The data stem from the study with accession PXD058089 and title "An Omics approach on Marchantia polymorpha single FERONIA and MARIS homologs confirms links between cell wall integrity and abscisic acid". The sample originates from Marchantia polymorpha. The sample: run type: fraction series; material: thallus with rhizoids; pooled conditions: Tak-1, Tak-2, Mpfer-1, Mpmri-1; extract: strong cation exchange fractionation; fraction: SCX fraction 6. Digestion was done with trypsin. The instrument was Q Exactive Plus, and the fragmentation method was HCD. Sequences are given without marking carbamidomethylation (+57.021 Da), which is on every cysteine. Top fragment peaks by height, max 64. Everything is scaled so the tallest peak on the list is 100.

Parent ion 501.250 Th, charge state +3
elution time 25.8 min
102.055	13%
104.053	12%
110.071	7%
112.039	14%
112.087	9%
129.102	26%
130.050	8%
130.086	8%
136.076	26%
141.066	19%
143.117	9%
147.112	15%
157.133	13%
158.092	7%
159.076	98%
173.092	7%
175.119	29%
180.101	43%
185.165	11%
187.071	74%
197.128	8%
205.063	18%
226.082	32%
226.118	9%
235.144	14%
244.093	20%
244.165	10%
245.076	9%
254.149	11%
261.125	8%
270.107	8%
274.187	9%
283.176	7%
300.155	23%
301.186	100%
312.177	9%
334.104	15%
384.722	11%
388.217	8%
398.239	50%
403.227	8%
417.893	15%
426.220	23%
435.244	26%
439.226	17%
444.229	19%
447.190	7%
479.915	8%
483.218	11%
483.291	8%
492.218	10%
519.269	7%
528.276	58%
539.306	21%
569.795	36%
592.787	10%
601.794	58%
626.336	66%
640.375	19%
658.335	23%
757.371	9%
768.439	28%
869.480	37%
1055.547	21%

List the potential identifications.
1. DALM[Oxidation]GETGANKPGPK	0.99

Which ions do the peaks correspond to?
ion	m/z
y1	147.112
y2	244.165
y3	301.186
y4	398.239
y6	640.375
y8	768.439
y8 2+	384.722
y9	869.480
y9 2+	435.244
y11	1055.547
y11 2+	528.276
y12 2+	601.794
y13 2+	658.335
y13 3+	439.226
b2	187.071
b3	300.155
b4	447.190
y1-H2O	129.102
y1-NH3	130.086
y3-H2O	283.176
y6-NH3 2+	312.177
y11-H2O 2+	519.269
y12-CH4SO 2+	569.795
y12-H2O 2+	592.787
y13-CH4SO 2+	626.336
a2	159.076
p-CH4SO 3+	479.915
M[Oxidation]G internal	205.063
LM[Oxidation] internal	261.125
M[Oxidation]GE internal	334.104
imm. E	102.055
imm. M	104.053